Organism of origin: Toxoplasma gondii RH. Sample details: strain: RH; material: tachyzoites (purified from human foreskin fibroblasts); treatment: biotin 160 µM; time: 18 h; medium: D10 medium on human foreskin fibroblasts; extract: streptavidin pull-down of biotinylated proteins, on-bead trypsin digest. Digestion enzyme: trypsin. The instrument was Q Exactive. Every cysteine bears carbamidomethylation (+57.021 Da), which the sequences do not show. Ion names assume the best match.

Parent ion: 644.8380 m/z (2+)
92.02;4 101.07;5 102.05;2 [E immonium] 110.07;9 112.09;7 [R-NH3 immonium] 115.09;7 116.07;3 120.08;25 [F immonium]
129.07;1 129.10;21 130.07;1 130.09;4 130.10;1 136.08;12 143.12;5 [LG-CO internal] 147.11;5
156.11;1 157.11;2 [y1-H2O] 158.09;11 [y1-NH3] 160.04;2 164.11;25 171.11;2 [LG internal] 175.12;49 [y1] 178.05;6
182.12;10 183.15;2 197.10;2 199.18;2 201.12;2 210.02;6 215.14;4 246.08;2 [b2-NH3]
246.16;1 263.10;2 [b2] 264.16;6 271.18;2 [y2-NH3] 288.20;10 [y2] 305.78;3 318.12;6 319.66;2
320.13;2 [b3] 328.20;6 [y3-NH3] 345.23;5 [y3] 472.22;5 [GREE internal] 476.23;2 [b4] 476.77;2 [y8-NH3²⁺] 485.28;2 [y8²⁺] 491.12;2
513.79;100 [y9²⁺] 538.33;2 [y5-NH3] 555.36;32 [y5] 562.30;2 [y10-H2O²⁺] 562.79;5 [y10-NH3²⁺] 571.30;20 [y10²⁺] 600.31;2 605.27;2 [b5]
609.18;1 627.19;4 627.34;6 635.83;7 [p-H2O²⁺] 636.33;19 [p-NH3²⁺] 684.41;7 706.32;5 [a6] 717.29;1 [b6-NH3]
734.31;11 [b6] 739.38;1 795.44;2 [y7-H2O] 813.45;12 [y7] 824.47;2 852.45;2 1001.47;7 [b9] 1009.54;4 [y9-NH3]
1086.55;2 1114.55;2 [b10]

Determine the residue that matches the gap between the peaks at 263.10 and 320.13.
The match is glycine (G): gap 57.03, residue mass 57.02.

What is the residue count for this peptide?
The peptide is 11 residues long.

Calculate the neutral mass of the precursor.
The neutral mass is 1287.661 Da, from (m/z − 1.00728) × 2.

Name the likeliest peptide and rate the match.
FN[Deamidated]GREEPLGLR (0.99)

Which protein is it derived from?
Acetyl-CoA carboxylase ACC1 (TGVEG_221320, B9QH60), residues 946 to 956; it is shared, with other genes numbering 1.

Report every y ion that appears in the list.
y1, y2, y3, y5, y7, y8, y9 and y10.

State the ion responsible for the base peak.
m/z 513.79 is y9²⁺: the last 9 residues (GREEPLGLR), charge 2+.

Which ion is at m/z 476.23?
The peak at m/z 476.23 is b4: the first 4 residues (FNGR), charge 1+.